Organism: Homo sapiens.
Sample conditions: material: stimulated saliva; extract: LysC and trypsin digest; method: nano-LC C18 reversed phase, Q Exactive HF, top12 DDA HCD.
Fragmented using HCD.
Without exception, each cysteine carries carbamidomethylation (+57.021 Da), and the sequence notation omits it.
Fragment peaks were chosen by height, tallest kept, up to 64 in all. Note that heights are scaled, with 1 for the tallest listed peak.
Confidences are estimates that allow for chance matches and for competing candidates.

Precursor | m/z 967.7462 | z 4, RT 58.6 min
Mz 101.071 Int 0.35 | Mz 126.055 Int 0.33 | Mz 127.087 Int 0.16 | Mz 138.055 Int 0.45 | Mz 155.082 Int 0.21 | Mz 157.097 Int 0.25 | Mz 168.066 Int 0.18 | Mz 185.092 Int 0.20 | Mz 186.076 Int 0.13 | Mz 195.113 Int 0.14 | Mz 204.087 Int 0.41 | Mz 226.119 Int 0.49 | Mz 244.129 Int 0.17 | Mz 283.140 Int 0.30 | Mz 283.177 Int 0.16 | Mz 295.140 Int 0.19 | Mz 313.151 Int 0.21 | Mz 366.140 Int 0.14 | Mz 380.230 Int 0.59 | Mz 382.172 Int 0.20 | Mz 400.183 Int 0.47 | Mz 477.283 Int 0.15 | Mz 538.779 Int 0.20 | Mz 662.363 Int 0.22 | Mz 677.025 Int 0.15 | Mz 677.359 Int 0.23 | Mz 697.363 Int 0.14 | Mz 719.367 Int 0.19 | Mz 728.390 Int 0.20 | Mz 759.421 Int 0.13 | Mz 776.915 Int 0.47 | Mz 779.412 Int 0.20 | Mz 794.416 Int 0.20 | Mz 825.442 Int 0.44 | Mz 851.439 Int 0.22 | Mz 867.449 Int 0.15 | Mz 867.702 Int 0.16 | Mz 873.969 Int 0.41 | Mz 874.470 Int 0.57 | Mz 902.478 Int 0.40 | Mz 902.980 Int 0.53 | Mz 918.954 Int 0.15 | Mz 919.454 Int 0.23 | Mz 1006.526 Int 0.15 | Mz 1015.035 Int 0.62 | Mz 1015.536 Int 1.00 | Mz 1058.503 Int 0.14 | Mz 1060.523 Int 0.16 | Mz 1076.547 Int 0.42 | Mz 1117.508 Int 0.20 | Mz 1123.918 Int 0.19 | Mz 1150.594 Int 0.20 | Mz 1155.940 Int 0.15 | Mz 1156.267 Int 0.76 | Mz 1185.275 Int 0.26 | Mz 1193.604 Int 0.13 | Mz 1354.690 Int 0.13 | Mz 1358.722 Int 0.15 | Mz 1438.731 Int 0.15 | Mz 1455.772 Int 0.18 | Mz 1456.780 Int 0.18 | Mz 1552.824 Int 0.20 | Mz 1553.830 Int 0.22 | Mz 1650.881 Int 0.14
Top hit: SARSPPGKPQGPPPQGGN(deam)QPQGPPPPPGKPQGPPPQGGNK (tentative); or SARSPPGKPQGPPPQGGNQ(deam)PQGPPPPPGKPQGPPPQGGNK (doubtful); or SARSPPGKPQGPPPQGGNQPQ(deam)GPPPPPGKPQGPPPQGGNK (doubtful); or SARSPPGKPQGPPPQ(deam)GGNQPQGPPPPPGKPQGPPPQGGNK (doubtful)
The peaks do not settle the modification site.
Neutral mass: 3866.956 Da
Fragment ions (top candidate):
101.071,Q immonium
244.129,y2-NH3+
283.140,int PQG
283.177,int PGK
380.230,int PPGK
477.283,int PPGKP
538.779,y11++
677.025,y21+++
677.359,y21+++ M+1
697.363,y7+
728.390,y15++
776.915,y16++
794.416,y8+
825.442,y17++
851.439,y9+
873.969,y18++
874.470,y18++ M+1
902.478,y19++
902.980,y19++ M+1
1015.035,y21++
1015.536,y21++ M+1
1076.547,y11+
1123.918,y35+++
1156.267,y36+++
1185.275,y37+++
1193.604,y25++
1354.690,y28++
1358.722,y14+
1455.772,y15+
1456.780,y15+ M+1
1552.824,y16+
1553.830,y16+ M+1